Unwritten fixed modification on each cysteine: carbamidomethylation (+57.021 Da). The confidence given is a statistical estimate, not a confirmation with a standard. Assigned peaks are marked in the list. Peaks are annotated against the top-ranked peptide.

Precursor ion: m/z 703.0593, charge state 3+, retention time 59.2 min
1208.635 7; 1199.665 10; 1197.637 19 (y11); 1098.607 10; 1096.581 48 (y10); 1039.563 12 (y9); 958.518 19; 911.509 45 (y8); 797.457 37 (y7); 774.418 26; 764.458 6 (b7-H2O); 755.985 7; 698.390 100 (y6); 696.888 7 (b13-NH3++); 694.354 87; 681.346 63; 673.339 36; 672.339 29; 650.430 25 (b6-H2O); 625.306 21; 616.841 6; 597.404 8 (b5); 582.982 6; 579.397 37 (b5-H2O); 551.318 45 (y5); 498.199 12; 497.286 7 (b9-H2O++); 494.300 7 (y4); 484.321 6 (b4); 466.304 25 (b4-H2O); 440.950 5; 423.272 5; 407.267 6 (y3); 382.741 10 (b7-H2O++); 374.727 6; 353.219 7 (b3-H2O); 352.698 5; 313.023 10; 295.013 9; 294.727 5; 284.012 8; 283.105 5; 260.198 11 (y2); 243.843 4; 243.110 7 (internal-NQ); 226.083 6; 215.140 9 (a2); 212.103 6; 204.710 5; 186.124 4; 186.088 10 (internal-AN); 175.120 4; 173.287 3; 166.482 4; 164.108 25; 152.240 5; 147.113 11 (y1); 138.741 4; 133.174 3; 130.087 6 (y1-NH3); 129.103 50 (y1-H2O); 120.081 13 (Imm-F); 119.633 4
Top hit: LEKLLANQTGQNVFGSFLK
Match confidence: 90%
Alternative assignments: ELKLLANQTGQNVFGSFLK [10%]
Chemical formula: C96H155N25O28 | Theoretical neutral mass: 2106.1473 Da | Bonds covered: 13 of 18 | Species: Homo sapiens | Precursor neutral mass: 2106.156 Da | Residues the ladder does not order: L1-L4, A6-Q8

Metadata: The sample was obtained from Homo sapiens. How were the ions fragmented? By HCD.